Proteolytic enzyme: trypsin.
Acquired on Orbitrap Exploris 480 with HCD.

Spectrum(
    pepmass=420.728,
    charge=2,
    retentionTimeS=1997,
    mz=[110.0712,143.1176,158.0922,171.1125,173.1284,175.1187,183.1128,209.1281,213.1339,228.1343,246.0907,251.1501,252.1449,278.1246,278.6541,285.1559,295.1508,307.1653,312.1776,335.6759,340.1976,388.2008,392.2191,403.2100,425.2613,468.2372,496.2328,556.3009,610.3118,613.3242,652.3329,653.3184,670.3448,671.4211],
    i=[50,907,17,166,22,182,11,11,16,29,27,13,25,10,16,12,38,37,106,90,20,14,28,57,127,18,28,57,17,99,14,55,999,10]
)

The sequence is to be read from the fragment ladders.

Precursor m/z 420.728, charge 2+, neutral mass 839.441 Da.

The y series is read from the C-terminus and starts from water plus a proton (19.018):
y1 175.1187: +156.1009 = R
y2 312.1776: +137.0589 = H
y3 425.2613: +113.0837 = L/I
y4 556.3009: +131.0396 = M
y5 613.3242: +57.0233 = G
y6 670.3448: +57.0206 = G
The whole peptide (MH+) lies 170.10 above the last y ion, matching possibly A + V, or G + L/I (order not shown)

Beginning at a proton (1.007), read the b ions from the N-terminus:
b2 171.1125: +170.1052 = possibly A + V, or G + L/I (order not shown)
b3 228.1343: +57.0218 = G
b4 285.1559: +57.0216 = G

Combined: (170.1052 Da)GGMLHR. These steps give only the mass of each gap. L is written for L/I.

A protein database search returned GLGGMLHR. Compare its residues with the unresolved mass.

The gap of 170.1052 is GL, calculated 170.106.
The peptide's calculated mass is 839.444 Da.

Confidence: almost certain, 99%
Assignments: immonium H at 110.0712, a2 at 143.1176, y1-17 at 158.0922, b2 at 171.1125, y1 at 175.1187, b3 at 228.1343, internal-GGM at 246.0907, internal-LH at 251.1501, y4^2 at 278.6541, b4 at 285.1559, y2-17 at 295.1508, y5^2 at 307.1653, y2 at 312.1776, y6^2 at 335.6759, y7^2 at 392.2191, y3 at 425.2613, y4 at 556.3009, y5 at 613.3242, y6-17 at 653.3184, y6 at 670.3448